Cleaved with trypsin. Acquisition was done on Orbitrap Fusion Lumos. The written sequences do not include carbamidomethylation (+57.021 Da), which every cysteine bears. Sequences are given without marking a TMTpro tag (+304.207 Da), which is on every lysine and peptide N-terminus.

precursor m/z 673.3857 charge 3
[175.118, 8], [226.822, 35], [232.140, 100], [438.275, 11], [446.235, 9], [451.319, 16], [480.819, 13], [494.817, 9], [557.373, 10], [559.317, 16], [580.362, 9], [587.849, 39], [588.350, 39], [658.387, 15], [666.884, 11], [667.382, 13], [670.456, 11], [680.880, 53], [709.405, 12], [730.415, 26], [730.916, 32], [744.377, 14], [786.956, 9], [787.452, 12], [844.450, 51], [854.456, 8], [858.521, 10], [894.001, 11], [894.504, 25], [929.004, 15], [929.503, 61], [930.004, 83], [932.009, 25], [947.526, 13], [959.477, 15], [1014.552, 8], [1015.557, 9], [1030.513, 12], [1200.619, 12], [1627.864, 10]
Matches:
  RLIMGLADGEVLVDGR 0.99
Modifications: only the fixed ones
Elemental formula: C81[13C]7H153N23[15N]2O26S
Calculated monoisotopic mass: 2017.1315 Da
Explained intensity: 59%
Cleavages seen: 10 of 15
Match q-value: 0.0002
Precursor neutral mass: 2017.135 Da
Stretches of unproven order: R1-M4, G9-E10, V13-D14
Ions assigned: 175.118 y1+, 232.140 y2+, 438.275 b5++, 446.235 y4+, 494.817 b6++, 557.373 b2-NH3+, 559.317 y5+, 587.849 b8++, 588.350 b8++ iso1, 658.387 y6+, 667.382 precursor-H2O+++, 670.456 b3-NH3+, 680.880 b10++, 730.415 b11++, 730.916 b11++ iso1, 786.956 b12++, 787.452 b12++ iso1, 844.450 y8+, 858.521 b5-NH3+, 894.001 b14++, 959.477 y9+, 1030.513 y10+, 1200.619 y12+